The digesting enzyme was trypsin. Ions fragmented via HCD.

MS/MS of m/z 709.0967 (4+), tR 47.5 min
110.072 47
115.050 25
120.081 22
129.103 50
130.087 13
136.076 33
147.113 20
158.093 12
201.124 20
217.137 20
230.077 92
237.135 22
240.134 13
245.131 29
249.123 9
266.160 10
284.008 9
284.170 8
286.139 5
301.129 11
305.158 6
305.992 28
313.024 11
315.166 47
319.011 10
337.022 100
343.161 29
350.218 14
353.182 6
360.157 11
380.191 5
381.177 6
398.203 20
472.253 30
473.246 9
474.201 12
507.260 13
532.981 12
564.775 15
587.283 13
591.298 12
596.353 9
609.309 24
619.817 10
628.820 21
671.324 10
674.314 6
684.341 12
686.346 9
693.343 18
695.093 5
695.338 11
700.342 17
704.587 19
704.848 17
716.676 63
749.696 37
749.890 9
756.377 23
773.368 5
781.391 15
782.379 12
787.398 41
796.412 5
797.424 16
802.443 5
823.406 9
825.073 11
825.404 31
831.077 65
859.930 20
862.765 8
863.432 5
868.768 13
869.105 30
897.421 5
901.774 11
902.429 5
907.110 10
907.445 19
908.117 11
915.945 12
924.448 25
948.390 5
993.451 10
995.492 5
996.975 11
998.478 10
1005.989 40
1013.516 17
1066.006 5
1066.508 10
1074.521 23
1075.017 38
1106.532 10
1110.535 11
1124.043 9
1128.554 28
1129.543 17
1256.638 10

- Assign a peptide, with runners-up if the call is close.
  GGDLMLVHYEGYLEKDGSLFHSTHK, probability 0.99

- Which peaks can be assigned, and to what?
  230.077 b3; 831.077 y21+++; 716.676 y18+++; 129.103 y1-H2O; 315.166 a4; 110.072 Imm-H; 787.398 y20+++; 1005.989 y17++; 1075.017 y18++ iso1; 749.696 y19+++; 136.076 Imm-Y; 472.253 y4; 869.105 y22+++ iso1; 245.131 LM internal; 343.161 b4; 1128.554 y10; 115.050 b2; 924.448 y16++; 609.309 y5; 1074.521 y18++; 756.377 y6; 120.081 Imm-F; 237.135 VH internal; 628.820 y11++; 147.113 y1; 201.124 SL internal; 217.137 LM-CO internal; 859.930 y15++; 907.445 y23+++ iso1; 704.587 precursor-H2O++++; 693.343 y12++; 704.848 precursor-NH3++++; 1013.516 y9; 564.775 y10++; 350.218 LVH internal; 130.087 y1-NH3; 507.260 y9++; 868.768 y22+++; 587.283 b6; 474.201 b5; 915.945 y16-NH3++; 591.298 y5-H2O; 684.341 y12-H2O++; 360.157 DLM internal; 301.129 HY internal; 996.975 y17-H2O++; 1110.535 y10-H2O; 266.160 y2-H2O; 907.110 y23+++; 1066.508 y18-NH3++ iso1; 619.817 y11-H2O++; 1256.638 y11; 823.406 b8; 1124.043 y19++; 686.346 b7; 749.890 y13++; 284.170 y2; 305.158 y5++; 1066.006 y18-NH3++; 286.139 GDL internal; 995.492 y9-H2O; 902.429 b16-NH3++